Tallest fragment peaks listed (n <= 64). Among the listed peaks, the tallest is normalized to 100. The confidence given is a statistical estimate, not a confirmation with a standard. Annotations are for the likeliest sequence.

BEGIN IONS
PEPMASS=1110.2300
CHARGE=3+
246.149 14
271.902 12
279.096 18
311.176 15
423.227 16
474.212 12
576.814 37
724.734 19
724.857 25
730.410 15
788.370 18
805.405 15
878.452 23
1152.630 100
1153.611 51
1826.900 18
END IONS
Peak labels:
ion	m/z
b2	279.096
y7(2+)	423.227
y10(2+)	576.814
y6	730.410
b7-17	788.370
b7	805.405
y10	1152.630
y17	1826.900
Peptide call: DYVNSLLVQGGVGSLPGTSNSMPPLDVENIQK, probability 0.60
Measured neutral mass: 3327.668 Da

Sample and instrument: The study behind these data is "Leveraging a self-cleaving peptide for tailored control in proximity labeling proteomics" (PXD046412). Organism of origin: Homo sapiens. Conditions of this sample: material: cells; extract: streptavidin pull-down of biotinylated proteins. Peptides were generated by digestion with trypsin. Spectra from Q Exactive HF. These are deconvoluted peaks, so an ion of higher charge, the precursor included, can appear at its 1+ m/z.